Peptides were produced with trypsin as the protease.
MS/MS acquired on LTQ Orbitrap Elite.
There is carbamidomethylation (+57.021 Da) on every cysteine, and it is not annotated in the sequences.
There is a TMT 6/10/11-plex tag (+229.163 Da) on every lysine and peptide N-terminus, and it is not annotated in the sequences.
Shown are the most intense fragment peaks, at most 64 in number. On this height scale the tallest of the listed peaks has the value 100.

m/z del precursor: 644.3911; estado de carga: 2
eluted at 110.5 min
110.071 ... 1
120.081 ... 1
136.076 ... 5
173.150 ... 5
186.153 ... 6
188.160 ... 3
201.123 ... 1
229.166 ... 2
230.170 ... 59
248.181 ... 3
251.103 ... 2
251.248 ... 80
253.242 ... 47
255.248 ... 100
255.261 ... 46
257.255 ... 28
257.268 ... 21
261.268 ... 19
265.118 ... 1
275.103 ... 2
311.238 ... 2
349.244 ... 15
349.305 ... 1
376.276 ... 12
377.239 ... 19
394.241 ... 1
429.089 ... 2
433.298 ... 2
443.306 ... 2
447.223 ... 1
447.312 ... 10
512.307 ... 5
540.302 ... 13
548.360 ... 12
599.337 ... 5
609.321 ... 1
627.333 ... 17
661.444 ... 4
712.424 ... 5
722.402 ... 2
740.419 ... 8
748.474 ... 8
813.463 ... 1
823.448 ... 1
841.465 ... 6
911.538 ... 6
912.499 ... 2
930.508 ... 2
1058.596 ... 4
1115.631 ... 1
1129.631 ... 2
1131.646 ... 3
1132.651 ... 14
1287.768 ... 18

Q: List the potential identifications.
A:
1) FYSLTAK | confident

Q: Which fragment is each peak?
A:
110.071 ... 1 ?
120.081 ... 1 imm. F
136.076 ... 5 imm. Y
173.150 ... 5 ?
186.153 ... 6 ?
188.160 ... 3 ?
201.123 ... 1 ?
229.166 ... 2 ?
230.170 ... 59 intact tag
248.181 ... 3 ?
251.103 ... 2 ?
251.248 ... 80 ?
253.242 ... 47 ?
255.248 ... 100 ?
255.261 ... 46 ?
257.255 ... 28 ?
257.268 ... 21 ?
261.268 ... 19 ?
265.118 ... 1 ?
275.103 ... 2 ?
311.238 ... 2 ?
349.244 ... 15 a1
349.305 ... 1 ?
376.276 ... 12 y1
377.239 ... 19 b1
394.241 ... 1 ?
429.089 ... 2 ?
433.298 ... 2 ?
443.306 ... 2 ?
447.223 ... 1 ?
447.312 ... 10 y2
512.307 ... 5 a2
540.302 ... 13 b2
548.360 ... 12 y3
599.337 ... 5 a3
609.321 ... 1 b3-H2O
627.333 ... 17 b3
661.444 ... 4 y4
712.424 ... 5 a4
722.402 ... 2 b4-H2O
740.419 ... 8 b4
748.474 ... 8 y5
813.463 ... 1 ?
823.448 ... 1 b5-H2O
841.465 ... 6 b5
911.538 ... 6 y6
912.499 ... 2 b6
930.508 ... 2 ?
1058.596 ... 4 ?
1115.631 ... 1 ?
1129.631 ... 2 ?
1131.646 ... 3 ?
1132.651 ... 14 ?
1287.768 ... 18 precursor

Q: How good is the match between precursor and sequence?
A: The m/z calculates to 644.3893, so the error is +2.8 ppm.

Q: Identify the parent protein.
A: Glutathione peroxidase (A0A3Q2C6F1), residues 2 to 8.

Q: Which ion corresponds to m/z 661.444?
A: The identity of the m/z 661.444 peak is y4: the last 4 residues (LTAK), charge 1+.

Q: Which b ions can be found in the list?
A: b1, b2, b3, b4, b5 and b6.